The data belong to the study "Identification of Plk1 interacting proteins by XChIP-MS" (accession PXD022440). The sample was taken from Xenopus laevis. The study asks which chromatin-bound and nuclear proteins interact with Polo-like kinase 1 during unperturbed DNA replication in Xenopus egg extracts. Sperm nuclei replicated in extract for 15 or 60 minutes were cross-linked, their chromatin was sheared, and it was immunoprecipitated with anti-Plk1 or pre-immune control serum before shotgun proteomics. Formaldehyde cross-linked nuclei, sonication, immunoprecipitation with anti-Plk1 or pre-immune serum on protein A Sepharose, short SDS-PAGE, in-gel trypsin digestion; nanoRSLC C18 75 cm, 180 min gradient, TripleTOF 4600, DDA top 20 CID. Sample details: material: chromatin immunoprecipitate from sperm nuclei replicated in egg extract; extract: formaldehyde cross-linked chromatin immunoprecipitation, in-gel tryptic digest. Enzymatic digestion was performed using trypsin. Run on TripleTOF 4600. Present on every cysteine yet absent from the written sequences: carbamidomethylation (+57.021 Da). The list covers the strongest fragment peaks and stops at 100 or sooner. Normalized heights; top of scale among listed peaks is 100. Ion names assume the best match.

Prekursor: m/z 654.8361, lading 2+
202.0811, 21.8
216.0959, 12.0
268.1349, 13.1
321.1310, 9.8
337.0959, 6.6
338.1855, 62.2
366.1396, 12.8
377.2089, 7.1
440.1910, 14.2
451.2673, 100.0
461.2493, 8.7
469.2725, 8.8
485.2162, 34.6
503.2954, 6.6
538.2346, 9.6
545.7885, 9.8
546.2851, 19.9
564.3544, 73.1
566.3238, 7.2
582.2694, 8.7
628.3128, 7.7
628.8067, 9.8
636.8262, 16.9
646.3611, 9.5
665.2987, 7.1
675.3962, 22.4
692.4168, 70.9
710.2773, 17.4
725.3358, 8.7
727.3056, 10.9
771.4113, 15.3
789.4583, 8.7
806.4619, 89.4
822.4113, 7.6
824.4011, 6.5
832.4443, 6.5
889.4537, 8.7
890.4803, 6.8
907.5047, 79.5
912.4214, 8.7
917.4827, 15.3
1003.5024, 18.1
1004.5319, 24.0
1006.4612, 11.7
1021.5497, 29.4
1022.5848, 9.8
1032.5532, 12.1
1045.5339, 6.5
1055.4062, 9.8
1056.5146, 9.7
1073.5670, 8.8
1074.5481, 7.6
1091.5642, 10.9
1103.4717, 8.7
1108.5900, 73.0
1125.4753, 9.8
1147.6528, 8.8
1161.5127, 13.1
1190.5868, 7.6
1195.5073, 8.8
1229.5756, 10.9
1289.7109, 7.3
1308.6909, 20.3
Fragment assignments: {"338.1855": "y2", "451.2673": "y3", "545.7885": "y9-H2O²⁺", "546.2851": "y9-NH3²⁺", "564.3544": "y4", "675.3962": "y5-NH3", "692.4168": "y5", "727.3056": "b7-H2O", "806.4619": "y6", "890.4803": "y7-NH3", "907.5047": "y7", "1004.5319": "y8-NH3", "1021.5497": "y8", "1091.5642": "y9-NH3", "1108.5900": "y9"}
Interpretation: EASNTNQILYR, probability 0.99
Modified residues: none; Molecular formula: C55H89N17O20; Mass error: +8.1 ppm; Share of listed intensity explained: 56%; Bond coverage: 8 of 10; Stretches of unproven order: E1-A2, Y10-R11